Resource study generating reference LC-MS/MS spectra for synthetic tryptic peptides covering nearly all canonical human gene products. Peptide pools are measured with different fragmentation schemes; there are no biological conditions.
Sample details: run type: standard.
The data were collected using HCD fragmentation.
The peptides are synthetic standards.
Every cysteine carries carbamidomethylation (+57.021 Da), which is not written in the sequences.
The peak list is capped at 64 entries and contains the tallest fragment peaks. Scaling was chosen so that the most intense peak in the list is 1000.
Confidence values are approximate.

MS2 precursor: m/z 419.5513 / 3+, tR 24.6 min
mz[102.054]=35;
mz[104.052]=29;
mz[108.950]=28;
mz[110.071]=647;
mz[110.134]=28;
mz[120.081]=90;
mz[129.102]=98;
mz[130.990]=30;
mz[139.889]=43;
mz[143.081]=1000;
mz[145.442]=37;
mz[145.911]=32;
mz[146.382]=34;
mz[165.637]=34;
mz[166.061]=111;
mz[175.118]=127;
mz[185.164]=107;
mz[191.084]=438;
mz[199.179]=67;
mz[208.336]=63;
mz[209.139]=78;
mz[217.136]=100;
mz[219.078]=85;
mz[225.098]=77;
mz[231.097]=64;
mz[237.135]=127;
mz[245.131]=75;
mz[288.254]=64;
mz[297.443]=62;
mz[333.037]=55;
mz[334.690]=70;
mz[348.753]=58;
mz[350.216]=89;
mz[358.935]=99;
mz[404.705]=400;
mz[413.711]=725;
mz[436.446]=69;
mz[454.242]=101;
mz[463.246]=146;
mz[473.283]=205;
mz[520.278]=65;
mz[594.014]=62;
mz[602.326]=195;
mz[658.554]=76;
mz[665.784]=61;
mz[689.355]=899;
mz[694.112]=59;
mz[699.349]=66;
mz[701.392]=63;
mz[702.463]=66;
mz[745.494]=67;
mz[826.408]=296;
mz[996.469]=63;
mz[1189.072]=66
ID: SMIVHSEGQLR
Confidence: firm, 99%
Alternatives: none in contention
Modified residues: none
Calculated mass: 1255.6343 Da
Explained intensity: 61%
Observed mass: 1255.632 Da
Fragment matches:
* 102.054 = imm. E
* 104.052 = imm. M
* 110.071 = imm. H
* 175.118 = y1+
* 191.084 = a2+
* 209.139 = int(VH-CO)
* 217.136 = int(MI-CO)
* 219.078 = b2+
* 225.098 = int(HS)
* 237.135 = int(VH)
* 245.131 = int(MI)
* 350.216 = int(IVH)
* 404.705 = y7-H2O++
* 413.711 = y7++
* 454.242 = y8-H2O++
* 463.246 = y8++
* 473.283 = y4+
* 602.326 = y5+
* 689.355 = y6+
* 826.408 = y7+